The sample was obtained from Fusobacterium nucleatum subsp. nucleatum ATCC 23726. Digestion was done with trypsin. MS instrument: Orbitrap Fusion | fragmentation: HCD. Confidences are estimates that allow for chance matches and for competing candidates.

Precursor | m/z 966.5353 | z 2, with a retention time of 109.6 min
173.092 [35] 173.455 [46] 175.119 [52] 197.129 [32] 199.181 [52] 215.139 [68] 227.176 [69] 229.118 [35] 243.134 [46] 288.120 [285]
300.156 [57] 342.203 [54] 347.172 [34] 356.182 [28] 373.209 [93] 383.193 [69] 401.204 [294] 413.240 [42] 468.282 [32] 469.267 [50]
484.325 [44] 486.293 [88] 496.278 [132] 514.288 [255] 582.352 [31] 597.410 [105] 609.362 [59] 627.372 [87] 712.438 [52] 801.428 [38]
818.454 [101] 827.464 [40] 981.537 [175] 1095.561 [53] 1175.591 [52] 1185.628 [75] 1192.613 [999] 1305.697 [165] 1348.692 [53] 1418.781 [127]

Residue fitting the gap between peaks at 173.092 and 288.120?
Gap 115.028: aspartate (D), residue mass 115.027.

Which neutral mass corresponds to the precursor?
Applying (m/z − 1.00728) × 2 yields 1931.056 Da.

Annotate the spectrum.
m/z 173.092: b2
m/z 175.119: y1
m/z 199.181: internal LI-CO
m/z 227.176: internal LI
m/z 229.118: internal DL
m/z 288.120: b3
m/z 300.156: internal ADL
m/z 342.203: internal DLI
m/z 373.209: a4
m/z 383.193: b4-H2O
m/z 401.204: b4
m/z 413.240: internal ADLI
m/z 486.293: a5
m/z 496.278: b5-H2O
m/z 514.288: b5
m/z 609.362: b6-H2O
m/z 627.372: b6
m/z 801.428: y7-NH3
m/z 818.454: y7
m/z 1095.561: y10
m/z 1175.591: y11-NH3
m/z 1192.613: y11
m/z 1305.697: y12
m/z 1418.781: y13

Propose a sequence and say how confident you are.
TADLIIIPGGYPGYVNLR (confidence 99%)
Likely co-fragmented peptide: ELLTEYGFPGDDIPVIR (2+), giving b2 243.134, y4 484.325, y5 597.410, y6 712.438, y7 827.464, y9 981.537, y11 1185.628, y12 1348.692